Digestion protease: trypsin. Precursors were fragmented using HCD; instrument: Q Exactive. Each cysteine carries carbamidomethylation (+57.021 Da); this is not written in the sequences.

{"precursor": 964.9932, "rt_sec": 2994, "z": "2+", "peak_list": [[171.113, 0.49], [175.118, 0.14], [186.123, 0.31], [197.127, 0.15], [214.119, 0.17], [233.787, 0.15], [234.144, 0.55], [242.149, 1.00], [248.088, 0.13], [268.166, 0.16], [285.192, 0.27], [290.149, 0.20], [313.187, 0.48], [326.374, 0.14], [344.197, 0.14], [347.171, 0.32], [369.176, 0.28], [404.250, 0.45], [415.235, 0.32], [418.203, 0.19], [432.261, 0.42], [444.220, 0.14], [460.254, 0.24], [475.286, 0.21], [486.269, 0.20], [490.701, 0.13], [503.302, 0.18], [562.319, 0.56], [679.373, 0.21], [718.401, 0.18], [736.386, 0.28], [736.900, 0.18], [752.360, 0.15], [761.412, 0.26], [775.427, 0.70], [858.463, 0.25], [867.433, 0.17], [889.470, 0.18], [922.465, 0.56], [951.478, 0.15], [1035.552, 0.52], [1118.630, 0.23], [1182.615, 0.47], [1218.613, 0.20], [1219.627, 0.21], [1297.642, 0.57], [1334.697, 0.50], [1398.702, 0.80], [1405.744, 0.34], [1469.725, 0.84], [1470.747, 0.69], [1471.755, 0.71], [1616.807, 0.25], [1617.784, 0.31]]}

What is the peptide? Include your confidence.
GLAAFATDFLM[Oxidation]GGVSAAVSK, probability 99%

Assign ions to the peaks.
171.113  b2
214.119  GGV internal
234.144  y2
242.149  b3
285.192  a4
290.149  AAF internal
313.187  b4
404.250  y4
432.261  a5
460.254  b5
475.286  y5
562.319  y6
718.401  y8
775.427  y9
858.463  y10-CH4SO
922.465  y10
1035.552  y11
1182.615  y12
1297.642  y13
1334.697  y14-CH4SO
1398.702  y14
1469.725  y15
1616.807  y16

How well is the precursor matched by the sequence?
The calculated m/z comes out at 964.9930, for an error of +0.3 ppm.

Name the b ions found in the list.
b2, b3, b4 and b5.

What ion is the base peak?
For m/z 242.149, the assignment is b3: the first 3 residues (GLA), charge 1+.